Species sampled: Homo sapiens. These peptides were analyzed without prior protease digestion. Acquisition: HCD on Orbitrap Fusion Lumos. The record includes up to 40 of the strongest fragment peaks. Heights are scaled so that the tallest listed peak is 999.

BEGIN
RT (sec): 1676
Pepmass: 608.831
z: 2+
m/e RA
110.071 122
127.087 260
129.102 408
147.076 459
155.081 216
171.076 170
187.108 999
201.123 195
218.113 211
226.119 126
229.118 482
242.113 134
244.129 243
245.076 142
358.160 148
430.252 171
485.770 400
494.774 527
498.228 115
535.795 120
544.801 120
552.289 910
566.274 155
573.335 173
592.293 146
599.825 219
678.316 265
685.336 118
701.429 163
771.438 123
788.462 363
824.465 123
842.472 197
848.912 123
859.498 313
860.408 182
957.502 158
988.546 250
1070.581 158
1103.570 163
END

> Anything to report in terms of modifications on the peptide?
No.

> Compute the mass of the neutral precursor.
Evaluating 2 × (m/z − 1.00728) gives 1215.647 Da.

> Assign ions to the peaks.
y1 147.08, y2 218.11, y5 573.34, y6 701.43, y7 788.46, y8 859.50, y8++ 430.25, y9 988.55, y9++ 494.77, y10 1103.57, y10++ 552.29, b2 229.12, b3 358.16, b10 1070.58, b10++ 535.80, y7-NH3 771.44, y8-NH3 842.47, y9-H2O++ 485.77, a2 201.12, parent-H2O++ 599.83, internal-DE 245.08

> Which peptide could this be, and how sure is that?
IDEASKKLNAQ (confidence 99%)

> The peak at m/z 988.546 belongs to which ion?
m/z 988.546, ion y9, the last 9 residues (EASKKLNAQ), charge 1+.

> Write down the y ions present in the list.
y1, y2, y5, y6, y7, y8, y9 and y10.